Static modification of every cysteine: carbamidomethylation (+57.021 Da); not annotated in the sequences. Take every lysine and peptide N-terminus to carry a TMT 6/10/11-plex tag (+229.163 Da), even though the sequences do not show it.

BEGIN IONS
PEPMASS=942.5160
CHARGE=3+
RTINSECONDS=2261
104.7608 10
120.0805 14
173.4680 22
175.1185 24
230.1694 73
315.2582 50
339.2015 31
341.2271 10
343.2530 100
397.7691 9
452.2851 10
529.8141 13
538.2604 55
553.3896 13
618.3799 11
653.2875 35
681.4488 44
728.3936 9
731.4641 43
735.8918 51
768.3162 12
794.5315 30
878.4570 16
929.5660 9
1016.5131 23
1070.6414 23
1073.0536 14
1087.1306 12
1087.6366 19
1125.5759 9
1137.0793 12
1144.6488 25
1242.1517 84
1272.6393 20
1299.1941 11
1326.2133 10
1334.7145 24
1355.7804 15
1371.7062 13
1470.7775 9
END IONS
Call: LPLQIFEVADVVFKDDSFER
ID confidence: 99%
Close rivals: none close
Modified residues: only the fixed ones
Chemical formula: C126[13C]8H207N27[15N]2O37
Matched intensity: 84%
Backbone bonds with an ion: 13 of 19
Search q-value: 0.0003
From protein: phenylalanine--tRNA ligase (CTHT_0024970, G0S5P2)
Protein positions: 463-482
Organism: Chaetomium thermophilum
Precursor neutral mass: 2824.526 Da
Order not fixed by the main ion series: P2-L3, F6-E7, V8-D10, S17-E19
Labelled peaks: 175.1185: y1, 538.2604: y4, 653.2875: y5, 768.3162: y6, 1125.5759: y7, 1272.6393: y8, 1371.7062: y9, 1470.7775: y10, 735.8918: y10++, 878.4570: y13++, 1016.5131: y15++, 1073.0536: y16++, 1137.0793: y17++, 1242.1517: y19++, 343.2530: b1, 553.3896: b3, 681.4488: b4, 794.5315: b5, 1070.6414: b7, 1355.7804: b10, 1087.1306: b15++, 1144.6488: b16++, 1326.2133: b19++, 315.2582: a1, 339.2015: internal PLQ, 452.2851: internal PLQI, 728.3936: internal PLQIFE, 120.0805: imm F, 230.1694: tag ion, 1087.6366: b15++ isotope

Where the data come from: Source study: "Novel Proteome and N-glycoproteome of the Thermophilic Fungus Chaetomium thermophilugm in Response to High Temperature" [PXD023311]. Source species: Thermochaetoides thermophila. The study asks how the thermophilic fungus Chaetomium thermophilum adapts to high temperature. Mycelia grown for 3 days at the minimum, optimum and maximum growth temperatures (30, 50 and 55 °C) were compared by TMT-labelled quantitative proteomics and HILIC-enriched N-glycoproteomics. The peptides result from digestion with trypsin. Run on Q Exactive Plus, fragmented with HCD.